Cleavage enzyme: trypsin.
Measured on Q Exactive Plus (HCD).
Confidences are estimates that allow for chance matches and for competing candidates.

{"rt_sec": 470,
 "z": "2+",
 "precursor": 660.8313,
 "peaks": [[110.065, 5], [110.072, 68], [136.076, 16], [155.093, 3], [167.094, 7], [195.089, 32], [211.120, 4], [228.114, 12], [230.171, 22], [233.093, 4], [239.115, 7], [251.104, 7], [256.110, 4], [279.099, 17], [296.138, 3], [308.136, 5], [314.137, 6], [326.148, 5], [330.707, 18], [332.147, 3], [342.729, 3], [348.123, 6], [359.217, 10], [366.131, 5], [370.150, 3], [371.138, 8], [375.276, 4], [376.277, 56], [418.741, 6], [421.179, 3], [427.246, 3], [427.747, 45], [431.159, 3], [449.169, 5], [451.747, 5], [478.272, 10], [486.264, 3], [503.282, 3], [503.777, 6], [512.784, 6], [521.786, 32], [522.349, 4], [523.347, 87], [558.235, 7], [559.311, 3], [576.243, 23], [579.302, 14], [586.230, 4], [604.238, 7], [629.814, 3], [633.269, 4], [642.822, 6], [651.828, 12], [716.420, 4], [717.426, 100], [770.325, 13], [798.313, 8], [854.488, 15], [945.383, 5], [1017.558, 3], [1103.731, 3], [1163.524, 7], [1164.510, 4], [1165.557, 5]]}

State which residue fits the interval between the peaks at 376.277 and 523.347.
Here the gap is 147.070, a match for phenylalanine (F) with its residue mass of 147.068.

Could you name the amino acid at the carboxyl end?
Lysine, symbol K.

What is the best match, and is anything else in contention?
1) YDSTHGHFK(+229.16) (confidence 99%)

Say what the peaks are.
| m/z | ion |
|---|---|
| 110.07 | imm(H) |
| 136.08 | imm(Y) |
| 167.09 | int(HG-CO) |
| 195.09 | int(HG) |
| 211.12 | int(TH-CO) |
| 230.17 | tag ion |
| 239.12 | int(TH) |
| 251.10 | a2 |
| 279.10 | b2 |
| 296.14 | int(THG) |
| 308.14 | int(STH-H2O) |
| 326.15 | int(STH) |
| 332.15 | int(HGH) |
| 348.12 | b3-H2O |
| 359.22 | y4(2+) |
| 366.13 | b3 |
| 376.28 | y1 |
| 427.75 | y5(2+) |
| 449.17 | b4-H2O |
| 478.27 | y6(2+) |
| 512.78 | y7-H2O(2+) |
| 521.79 | y7(2+) |
| 523.35 | y2 |
| 576.24 | a5 |
| 579.30 | y8(2+) |
| 586.23 | b5-H2O |
| 604.24 | b5 |
| 651.83 | p-H2O(2+) |
| 717.43 | y4 |
| 770.33 | a7 |
| 798.31 | b7 |
| 854.49 | y5 |
| 945.38 | b8 |

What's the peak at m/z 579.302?
The ion y8(2+) accounts for m/z 579.302: the last 8 residues (DSTHGHFK), charge 2+.